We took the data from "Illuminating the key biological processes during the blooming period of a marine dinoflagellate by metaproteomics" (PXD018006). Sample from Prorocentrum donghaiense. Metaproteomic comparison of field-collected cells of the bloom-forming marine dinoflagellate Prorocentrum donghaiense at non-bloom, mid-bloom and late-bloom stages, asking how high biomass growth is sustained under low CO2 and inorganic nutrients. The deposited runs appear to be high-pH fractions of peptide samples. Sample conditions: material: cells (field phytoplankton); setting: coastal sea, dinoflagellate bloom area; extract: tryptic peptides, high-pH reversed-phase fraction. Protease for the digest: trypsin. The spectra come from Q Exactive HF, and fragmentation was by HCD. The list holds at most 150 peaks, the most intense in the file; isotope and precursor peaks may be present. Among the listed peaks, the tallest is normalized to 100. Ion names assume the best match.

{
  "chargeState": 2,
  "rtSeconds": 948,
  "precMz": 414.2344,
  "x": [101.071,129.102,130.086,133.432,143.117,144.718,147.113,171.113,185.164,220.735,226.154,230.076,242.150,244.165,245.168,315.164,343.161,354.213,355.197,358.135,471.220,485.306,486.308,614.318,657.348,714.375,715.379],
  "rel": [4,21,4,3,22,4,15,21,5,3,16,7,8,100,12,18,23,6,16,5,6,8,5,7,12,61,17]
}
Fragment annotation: 101.071: imm Q; 129.102: y1-H2O; 130.086: y1-NH3; 143.117: a2; 147.113: y1; 171.113: b2; 226.154: y2-H2O; 230.076: int GGD; 242.150: int IQ; 244.165: y2; 245.168: y2 iso1; 315.164: a4; 343.161: b4; 354.213: y3-H2O; 355.197: y3-NH3; 485.306: y4; 486.308: y4 iso1; 657.348: y6; 714.375: y7; 715.379: y7 iso1
First choice: LGGDIQPK
Probability: 0.98
Mods: none
Calculated mass: 826.4549 Da
Share of listed intensity explained: 92%
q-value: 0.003
Observed mass: 826.454 Da